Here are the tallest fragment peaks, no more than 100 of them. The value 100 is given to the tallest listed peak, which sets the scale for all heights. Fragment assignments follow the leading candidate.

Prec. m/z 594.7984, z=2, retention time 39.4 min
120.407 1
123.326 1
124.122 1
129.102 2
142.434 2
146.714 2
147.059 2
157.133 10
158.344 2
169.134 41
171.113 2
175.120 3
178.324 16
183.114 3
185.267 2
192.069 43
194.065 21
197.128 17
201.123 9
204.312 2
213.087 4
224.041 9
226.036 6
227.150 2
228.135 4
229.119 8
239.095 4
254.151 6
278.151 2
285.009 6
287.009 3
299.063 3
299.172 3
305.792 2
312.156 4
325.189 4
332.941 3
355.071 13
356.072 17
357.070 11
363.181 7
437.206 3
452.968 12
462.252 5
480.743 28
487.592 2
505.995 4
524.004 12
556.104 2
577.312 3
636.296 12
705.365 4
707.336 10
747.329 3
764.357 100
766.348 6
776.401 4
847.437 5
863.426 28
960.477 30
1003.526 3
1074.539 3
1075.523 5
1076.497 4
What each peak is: 169.134: int. PV-CO | 175.120: y1 | 197.128: int. PV | 201.123: a2 | 213.087: int. DP | 228.135: int. VGA | 229.119: b2 | 254.151: int. PVG | 312.156: int. DPV | 325.189: int. PVGA | 363.181: y3 | 462.252: y4 | 480.743: y9^2+ | 636.296: y5 | 707.336: y6 | 747.329: y7-NH3 | 764.357: y7 | 863.426: y8 | 960.477: y9
Best hit: IDPVGAC[Propionamide]VGMR (99%)
Calculated mass: 1187.5791 Da; Cleavages seen: 8 of 10; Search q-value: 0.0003; Neutral mass: 1187.582 Da; Order taken from the database: I1-D2, G9-M10

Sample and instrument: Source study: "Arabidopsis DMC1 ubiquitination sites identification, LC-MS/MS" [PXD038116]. For digestion, trypsin was used. Note that the instrument was Orbitrap Fusion Lumos.